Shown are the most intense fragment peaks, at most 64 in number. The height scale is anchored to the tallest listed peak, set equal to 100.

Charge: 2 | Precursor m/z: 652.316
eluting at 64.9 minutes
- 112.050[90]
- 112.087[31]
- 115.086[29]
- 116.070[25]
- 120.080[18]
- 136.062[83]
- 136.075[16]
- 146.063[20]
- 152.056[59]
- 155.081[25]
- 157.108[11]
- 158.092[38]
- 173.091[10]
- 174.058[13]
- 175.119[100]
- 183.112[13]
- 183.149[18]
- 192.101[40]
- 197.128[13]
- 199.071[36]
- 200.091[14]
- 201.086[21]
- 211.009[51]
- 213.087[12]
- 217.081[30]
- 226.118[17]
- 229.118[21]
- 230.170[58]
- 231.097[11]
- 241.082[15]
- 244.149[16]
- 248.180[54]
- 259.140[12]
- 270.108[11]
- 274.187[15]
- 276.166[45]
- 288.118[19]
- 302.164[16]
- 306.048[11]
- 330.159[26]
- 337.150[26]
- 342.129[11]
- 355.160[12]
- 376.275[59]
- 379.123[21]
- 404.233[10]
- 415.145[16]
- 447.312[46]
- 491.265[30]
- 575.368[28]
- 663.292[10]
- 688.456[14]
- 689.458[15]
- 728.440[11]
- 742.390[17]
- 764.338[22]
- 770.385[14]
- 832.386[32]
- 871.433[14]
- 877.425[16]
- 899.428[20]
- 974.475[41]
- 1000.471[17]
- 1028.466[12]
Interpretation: [+42.0106]-MRPLTEEETR
Confidence: fairly high, 90%
Theoretical neutral mass: 1302.6238 Da
Intensity explained: 30%
Bonds covered: 9 of 9
From protein: 60S ribosome subunit biogenesis protein NIP7 homolog (NIP7, Q9Y221)
Order not shown by the fragments: none
Labelled peaks: 175.119 = y1+ | 276.166 = y2+ | 663.292 = y5+ | 764.338 = y6+ | 877.425 = y7+ | 974.475 = y8+ | 174.058 = b1+ | 330.159 = b2+ | 770.385 = b6+ | 899.428 = b7+ | 1028.466 = b8+ | 157.108 = y1-H2O+ | 158.092 = y1-NH3+ | 259.140 = y2-NH3+ | 146.063 = a1+ | 302.164 = a2+ | 742.390 = a6+ | 871.433 = a7+ | 1000.471 = a8+ | 112.087 = Imm-R-NH3

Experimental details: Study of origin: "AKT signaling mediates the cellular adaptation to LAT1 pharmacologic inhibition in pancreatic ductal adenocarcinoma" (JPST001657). Sample from Homo sapiens. Conditions of this sample: strain: MIA PaCa-2; material: cells. The protease used was trypsin. Analysis was carried out on Q Exactive.